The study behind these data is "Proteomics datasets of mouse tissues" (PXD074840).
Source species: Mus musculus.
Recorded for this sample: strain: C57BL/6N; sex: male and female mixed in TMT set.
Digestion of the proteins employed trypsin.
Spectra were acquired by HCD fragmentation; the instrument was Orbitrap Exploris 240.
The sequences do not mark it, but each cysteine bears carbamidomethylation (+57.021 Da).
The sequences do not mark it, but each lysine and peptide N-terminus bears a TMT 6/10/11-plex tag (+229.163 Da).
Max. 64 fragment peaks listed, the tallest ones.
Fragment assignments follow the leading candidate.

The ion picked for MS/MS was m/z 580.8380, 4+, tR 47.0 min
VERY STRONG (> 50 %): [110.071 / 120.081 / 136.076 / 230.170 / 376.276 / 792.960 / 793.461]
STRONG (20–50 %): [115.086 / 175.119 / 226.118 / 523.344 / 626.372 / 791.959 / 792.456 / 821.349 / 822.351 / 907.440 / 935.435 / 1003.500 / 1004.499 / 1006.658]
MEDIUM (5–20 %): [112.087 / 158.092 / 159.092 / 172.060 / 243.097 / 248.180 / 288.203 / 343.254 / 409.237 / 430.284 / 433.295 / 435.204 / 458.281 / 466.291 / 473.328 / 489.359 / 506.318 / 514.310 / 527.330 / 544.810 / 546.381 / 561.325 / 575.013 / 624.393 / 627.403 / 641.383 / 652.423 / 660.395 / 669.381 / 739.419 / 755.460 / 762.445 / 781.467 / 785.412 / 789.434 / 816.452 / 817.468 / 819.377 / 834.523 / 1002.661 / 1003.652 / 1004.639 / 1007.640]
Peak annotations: 376.276: y1, 762.445: y10 2+, 430.284: b2, 561.325: b3, 660.395: b4, 110.071: imm H, 120.081: imm F, 230.170: tag ion
Ranking: {"TVMVHGFTLGEKGEK": 0.90}
PTMs: only the fixed ones | Chemical formula: C96[13C]12H177N22[15N]3O28S | Precursor error: -0.0 ppm | Share of listed intensity explained: 25% | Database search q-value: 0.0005 | From protein: Isoleucine--tRNA ligase, mitochondrial (Iars2, Q8BIJ6) | Position in protein: 650-664 | Species: Mus musculus | Precursor neutral mass: 2319.323 Da